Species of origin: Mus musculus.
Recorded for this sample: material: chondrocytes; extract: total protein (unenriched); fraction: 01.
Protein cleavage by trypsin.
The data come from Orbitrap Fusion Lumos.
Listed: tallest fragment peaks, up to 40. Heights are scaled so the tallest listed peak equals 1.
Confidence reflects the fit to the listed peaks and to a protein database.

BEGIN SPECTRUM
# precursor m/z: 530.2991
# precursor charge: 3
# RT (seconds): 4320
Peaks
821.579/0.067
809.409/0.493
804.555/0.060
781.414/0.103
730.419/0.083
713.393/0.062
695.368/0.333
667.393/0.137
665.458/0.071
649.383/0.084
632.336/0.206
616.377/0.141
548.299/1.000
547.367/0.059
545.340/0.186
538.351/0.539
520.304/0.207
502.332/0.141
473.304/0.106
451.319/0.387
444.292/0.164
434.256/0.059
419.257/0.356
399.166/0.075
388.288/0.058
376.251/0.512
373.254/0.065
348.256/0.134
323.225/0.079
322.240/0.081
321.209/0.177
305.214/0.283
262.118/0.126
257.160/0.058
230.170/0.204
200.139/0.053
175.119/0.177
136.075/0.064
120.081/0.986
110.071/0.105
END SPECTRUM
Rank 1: [+304.2071]-NEFNLESK[+304.2071]
ID confidence: 0.99
Other contenders: none found
Modifications: a TMTpro tag on the N-terminus and a TMTpro tag on K8
Elemental formula: C58[13C]14H115N13[15N]4O22
Calculated mass: 1587.8754 Da
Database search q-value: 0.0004
Residues whose order the peaks leave open: none
Matched peaks: y1+ at 451.32, y2+ at 538.35, y3+ at 667.39, b1+ at 419.26, b2+ at 548.30, b3+ at 695.37, b4+ at 809.41, y3-H2O+ at 649.38, a2+ at 520.30, a4+ at 781.41, int FN at 262.12, imm(F) at 120.08, cleaved tag at 305.21